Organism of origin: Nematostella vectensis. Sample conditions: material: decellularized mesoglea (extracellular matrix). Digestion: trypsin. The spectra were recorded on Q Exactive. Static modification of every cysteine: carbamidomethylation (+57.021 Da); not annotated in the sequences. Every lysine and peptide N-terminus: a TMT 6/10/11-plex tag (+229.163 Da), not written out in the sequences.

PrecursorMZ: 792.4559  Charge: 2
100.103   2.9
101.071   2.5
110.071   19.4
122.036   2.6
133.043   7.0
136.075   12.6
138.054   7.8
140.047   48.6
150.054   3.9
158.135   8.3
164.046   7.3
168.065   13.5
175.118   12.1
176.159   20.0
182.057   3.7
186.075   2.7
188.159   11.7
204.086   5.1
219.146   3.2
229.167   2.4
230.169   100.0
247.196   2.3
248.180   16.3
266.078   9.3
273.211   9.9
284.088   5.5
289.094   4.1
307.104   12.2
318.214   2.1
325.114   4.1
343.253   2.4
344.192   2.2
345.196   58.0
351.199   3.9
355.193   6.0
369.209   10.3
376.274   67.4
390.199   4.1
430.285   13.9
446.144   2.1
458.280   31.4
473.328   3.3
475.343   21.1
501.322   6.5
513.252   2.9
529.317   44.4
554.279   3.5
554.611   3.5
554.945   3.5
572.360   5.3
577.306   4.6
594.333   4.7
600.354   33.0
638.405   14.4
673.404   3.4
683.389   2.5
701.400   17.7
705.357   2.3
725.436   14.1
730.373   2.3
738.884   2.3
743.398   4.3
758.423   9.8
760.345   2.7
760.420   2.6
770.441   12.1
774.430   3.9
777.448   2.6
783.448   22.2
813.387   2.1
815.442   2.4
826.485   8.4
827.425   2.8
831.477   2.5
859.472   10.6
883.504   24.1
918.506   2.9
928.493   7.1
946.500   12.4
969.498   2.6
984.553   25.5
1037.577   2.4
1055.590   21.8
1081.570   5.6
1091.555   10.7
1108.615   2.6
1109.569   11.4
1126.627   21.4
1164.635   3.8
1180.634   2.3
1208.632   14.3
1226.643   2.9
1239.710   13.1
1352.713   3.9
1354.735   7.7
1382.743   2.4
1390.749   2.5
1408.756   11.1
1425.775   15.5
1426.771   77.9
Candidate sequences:
* DLAATGTSYVK [0.99]
Elemental formula: C65[13C]8H120N14[15N]2O22
Mass error: +0.0 ppm
Intensity explained: 59%
Backbone bonds with an ion: 10 of 10
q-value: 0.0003
Source protein: SGNH hydrolase-type esterase domain-containing protein (NEMVEDRAFT_v1g114326, A7SDI5)
Protein positions: 132-142
Measured neutral mass: 1582.897 Da
Order not fixed by the main ion series: none
Annotated peaks:
Y immonium	136.075
whole tag	230.169
b1	345.196
y1	376.274
a2	430.285
b2	458.280
y2	475.343
a3	501.322
b3	529.317
a4	572.360
b4	600.354
y3	638.405
a5	673.404
b5-H2O	683.389
b5	701.400
y4	725.436
b6	758.423
prec-H2O 2+	783.448
y5	826.485
a7	831.477
b7	859.472
y6	883.504
a8	918.506
b8-H2O	928.493
b8	946.500
y7	984.553
y8-H2O	1037.577
y8	1055.590
a9	1081.570
b9-H2O	1091.555
y9-H2O	1108.615
b9	1109.569
y9	1126.627
a10	1180.634
b10	1208.632
y10	1239.710